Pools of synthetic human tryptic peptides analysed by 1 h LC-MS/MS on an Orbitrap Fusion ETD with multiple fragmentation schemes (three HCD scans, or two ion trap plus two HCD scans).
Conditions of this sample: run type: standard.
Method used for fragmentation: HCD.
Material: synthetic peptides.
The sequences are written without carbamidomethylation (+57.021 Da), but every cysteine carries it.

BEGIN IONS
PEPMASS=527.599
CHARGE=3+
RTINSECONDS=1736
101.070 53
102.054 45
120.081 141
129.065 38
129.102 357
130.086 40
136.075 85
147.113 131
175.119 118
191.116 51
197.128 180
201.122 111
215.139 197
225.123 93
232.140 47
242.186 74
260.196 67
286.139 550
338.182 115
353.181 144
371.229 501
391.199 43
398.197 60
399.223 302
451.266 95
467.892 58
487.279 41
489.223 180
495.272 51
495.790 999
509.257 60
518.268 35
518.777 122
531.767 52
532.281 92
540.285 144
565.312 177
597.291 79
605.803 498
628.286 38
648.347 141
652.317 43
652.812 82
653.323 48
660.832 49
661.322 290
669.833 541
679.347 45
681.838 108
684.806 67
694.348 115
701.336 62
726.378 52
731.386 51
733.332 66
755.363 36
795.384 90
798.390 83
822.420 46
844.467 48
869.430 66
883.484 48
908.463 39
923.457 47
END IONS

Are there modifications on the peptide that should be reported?
No, there is none to report.

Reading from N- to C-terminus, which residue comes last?
R (arginine).

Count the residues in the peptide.
13 residues.

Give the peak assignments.
y1 +R (175.119), y2 +Y (338.182), y3 +L (451.266), y4 +N (565.312), y5 +E (694.348), y8 +TGA (923.457), y9++ +R (540.285), y10++ +M (605.803), y11++ +Q (669.833), y12++ +L (726.378), y9-NH3++ (531.767), y10-NH3++ (597.291), y11-H2O++ (660.832), y11-NH3++ (661.322), b2-H2O (225.123), b3-H2O (353.181), b7-H2O (798.390), b8-H2O (869.430), a1 (102.054), a2 (215.139), int. NLY (391.199), imm. Q (101.070), imm. Y (136.075)

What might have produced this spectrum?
{"ELQMRTGAENLYR": 0.99}

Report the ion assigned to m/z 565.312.
The ion y4 gives the peak at m/z 565.312; it corresponds to the last 4 residues (NLYR), charge 1+.

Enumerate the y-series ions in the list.
y1, y2, y3, y4, y5, y8, y9, y10, y11 and y12.